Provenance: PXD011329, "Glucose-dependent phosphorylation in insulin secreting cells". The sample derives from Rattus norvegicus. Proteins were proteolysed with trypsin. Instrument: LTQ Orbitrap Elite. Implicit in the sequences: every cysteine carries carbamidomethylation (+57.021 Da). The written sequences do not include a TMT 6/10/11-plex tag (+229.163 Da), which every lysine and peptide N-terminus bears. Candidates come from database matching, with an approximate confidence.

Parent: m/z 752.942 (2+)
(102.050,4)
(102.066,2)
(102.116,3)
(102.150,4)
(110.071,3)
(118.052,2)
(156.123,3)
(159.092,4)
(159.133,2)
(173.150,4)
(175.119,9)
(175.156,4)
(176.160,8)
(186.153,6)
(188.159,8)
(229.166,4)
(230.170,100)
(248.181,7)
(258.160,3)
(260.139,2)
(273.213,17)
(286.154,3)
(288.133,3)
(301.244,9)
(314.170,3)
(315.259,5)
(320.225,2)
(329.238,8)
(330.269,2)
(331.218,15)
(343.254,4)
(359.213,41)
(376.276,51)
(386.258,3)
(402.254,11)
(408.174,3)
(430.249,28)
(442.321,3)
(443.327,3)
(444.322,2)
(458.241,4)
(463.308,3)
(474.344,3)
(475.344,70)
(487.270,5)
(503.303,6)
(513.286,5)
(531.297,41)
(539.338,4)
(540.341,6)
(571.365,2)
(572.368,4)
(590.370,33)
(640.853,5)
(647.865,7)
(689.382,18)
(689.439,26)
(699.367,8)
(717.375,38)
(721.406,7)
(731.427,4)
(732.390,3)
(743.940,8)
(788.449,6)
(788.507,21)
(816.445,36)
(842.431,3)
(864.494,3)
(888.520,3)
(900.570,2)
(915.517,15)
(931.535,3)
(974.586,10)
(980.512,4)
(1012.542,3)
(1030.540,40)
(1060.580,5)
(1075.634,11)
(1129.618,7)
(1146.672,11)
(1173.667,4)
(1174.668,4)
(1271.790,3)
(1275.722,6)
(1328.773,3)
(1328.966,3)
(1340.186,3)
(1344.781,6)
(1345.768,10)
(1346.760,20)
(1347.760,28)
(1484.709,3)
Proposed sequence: EATWVVDVK, 99%
Modified residues: only the fixed ones | Molecular formula: C64[13C]8H115N13[15N]2O19 | Observed mass: 1503.869 Da | Stretches of unproven order: none
Ion assignments: Imm-W 159.092, tag ion 230.170, int WV-CO 258.160, int TW-CO 260.139, int WV 286.154, int TW 288.133, int VVD 314.170, a1 331.218, b1 359.213, y1 376.276, a2 402.254, b2 430.249, int ATWV 458.241, y2 475.344, a3 503.303, b3-H2O 513.286, b3 531.297, y3 590.370, a4 689.382, y4 689.439, b4-H2O 699.367, b4 717.375, parent-H2O^2 743.940, a5 788.449, y5 788.507, b5 816.445, b6 915.517, y6 974.586, b7 1030.540, y7 1075.634, b8 1129.618, y8 1146.672